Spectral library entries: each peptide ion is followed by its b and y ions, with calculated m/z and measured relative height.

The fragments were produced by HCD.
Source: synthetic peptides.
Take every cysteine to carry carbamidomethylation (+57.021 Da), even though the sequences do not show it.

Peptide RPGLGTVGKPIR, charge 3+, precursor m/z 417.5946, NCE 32
175.119 24 y1
193.132 8 y3^2+
241.148 2 b5^2+
254.161 3 b2
257.179 3 y4^2+
285.690 4 y5^2+
288.203 5 y2
291.672 4 b6^2+
311.183 7 b3
335.224 5 y6^2+
385.256 100 y3
385.748 1 y7^2+
414.259 1 y8^2+
424.267 6 b4
481.288 20 b5
482.290 6 b10^2+
499.311 1 y10^2+
513.351 10 y4
547.838 3 y11^2+
570.372 71 y5
582.336 44 b6
669.441 10 y6
681.404 9 b7
738.426 14 b8
770.488 1 y7
827.510 2 y8
866.521 3 b9

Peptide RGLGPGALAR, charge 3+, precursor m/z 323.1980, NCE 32
175.119 44 y1
214.130 11 b2
246.156 29 y2
292.679 3 y6^2+
327.214 18 b3
359.240 25 y3
384.235 100 b4
430.277 17 y4
481.288 3 b5
487.299 60 y5
538.310 28 b6
584.352 2 y6
609.347 4 b7

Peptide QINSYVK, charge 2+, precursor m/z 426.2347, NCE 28
147.113 66 y1
242.150 6 b2
246.181 35 y2
305.663 5 y5^2+
409.245 16 y3
496.277 42 y4
610.320 100 y5
705.357 4 b6
723.404 11 y6

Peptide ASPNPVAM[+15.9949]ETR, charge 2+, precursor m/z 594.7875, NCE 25
159.076 1 b2
276.167 1 y2
370.172 2 b4
410.205 7 y7^2+
467.225 2 b5
515.753 100 y9^2+
552.245 1 y4
559.269 4 y10^2+
623.282 4 y5
722.350 1 y6
819.403 24 y7
933.446 2 y8
1030.499 2 y9

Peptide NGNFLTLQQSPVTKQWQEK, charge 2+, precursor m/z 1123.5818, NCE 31
147.113 5 y1
172.072 23 b2
276.155 27 y2
286.115 64 b3
404.214 35 y3
433.183 95 b4
546.267 32 b5
590.293 67 y4
647.315 26 b6
718.352 50 y5
760.399 20 b7
846.447 39 y6
850.952 27 y14^2+
888.457 18 b8
907.494 7 y15^2+
947.495 49 y7
981.028 17 y16^2+
1016.516 18 b9
1103.548 11 b10
1143.616 100 y9
1230.648 84 y10
1358.706 29 y11
1486.765 28 y12
1599.849 11 y13

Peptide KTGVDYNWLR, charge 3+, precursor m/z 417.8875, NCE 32
175.119 68 y1
230.150 8 b2
287.171 8 b3
288.203 72 y2
386.240 22 b4
474.282 100 y3
483.246 13 y7^2+
501.267 75 b5
588.325 53 y4
664.330 13 b6
751.389 7 y5
778.373 7 b7
866.416 2 y6

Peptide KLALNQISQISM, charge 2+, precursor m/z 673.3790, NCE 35
150.058 66 y1
237.090 100 y2
242.186 7 b2
313.223 8 b3
334.708 12 b6^2+
350.174 7 y3
391.250 5 b7^2+
426.307 11 b4
434.766 6 b8^2+
498.795 4 b9^2+
555.338 5 b10^2+
598.854 4 b11^2+
668.409 46 b6
781.493 33 b7
868.525 21 b8
996.584 63 b9
1109.668 12 b10

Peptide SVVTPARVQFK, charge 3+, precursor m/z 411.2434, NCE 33
147.113 14 y1
187.108 23 b2
286.176 1 b3
294.181 10 y2
374.727 2 y6^2+
422.240 1 y3
423.253 100 y7^2+
473.777 33 y8^2+
521.308 2 y4
523.311 7 y9^2+
677.409 3 y5
748.446 11 y6
845.499 91 y7
946.547 7 y8

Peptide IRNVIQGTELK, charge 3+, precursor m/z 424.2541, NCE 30
147.113 15 y1
242.156 6 b4^2+
260.197 16 y2
270.192 2 b2
384.235 31 b3
389.239 3 y3
483.304 100 b4
490.287 5 y4
547.309 30 y5
596.388 25 b5
675.367 24 y6
788.451 2 y7

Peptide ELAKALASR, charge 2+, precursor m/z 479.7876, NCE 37
175.119 14 y1
243.134 17 b2
262.151 5 y2
323.206 13 y6^2+
333.188 16 y3
358.724 6 y7^2+
415.266 3 y8^2+
446.272 37 y4
513.303 2 b5
517.309 100 y5
645.404 32 y6
716.441 43 y7
829.525 1 y8

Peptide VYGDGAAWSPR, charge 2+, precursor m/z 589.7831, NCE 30
175.119 2 y1
263.139 15 b2
272.172 6 y2
320.160 3 b3
359.204 12 y3
435.187 2 b4
540.249 5 y10^2+
545.283 14 y4
616.320 20 y5
687.357 6 y6
744.379 29 y7
859.406 13 y8
916.427 100 y9
1079.490 17 y10

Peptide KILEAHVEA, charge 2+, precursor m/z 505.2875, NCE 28
219.098 14 y2
242.186 18 b2
318.166 13 y3
346.708 66 b6^2+
355.270 7 b3
396.242 36 b7^2+
455.225 15 y4
460.764 100 b8^2+
484.313 6 b4
526.262 19 y5
555.350 11 b5
655.305 19 y6
692.409 52 b6
768.389 88 y7
791.477 38 b7
881.473 39 y8

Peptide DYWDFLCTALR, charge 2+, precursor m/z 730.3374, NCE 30
175.119 10 y1
279.098 17 b2
288.203 8 y2
359.240 8 y3
460.288 17 y4
465.177 10 b3
580.204 11 b4
591.292 3 y9^2+
620.318 63 y5
727.272 5 b5
733.403 56 y6
840.356 2 b6
880.471 67 y7
995.498 100 y8
1181.577 37 y9

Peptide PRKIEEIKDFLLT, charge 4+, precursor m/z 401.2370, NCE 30
120.066 100 y1
191.632 2 b3^2+
233.150 3 y2
248.174 7 b4^2+
254.161 10 b2
312.695 10 b5^2+
332.206 1 b8^3+
368.716 3 y6^2+
370.549 6 b9^3+
377.216 17 b6^2+
382.256 13 b3
419.571 13 b10^3+
425.258 4 y7^2+
433.758 13 b7^2+
457.266 3 b11^3+
495.340 8 b4
497.806 12 b8^2+
555.319 31 b9^2+
624.383 9 b5
628.854 30 b10^2+
685.396 15 b11^2+
753.425 21 b6
866.509 14 b7
994.604 5 b8
1109.631 4 b9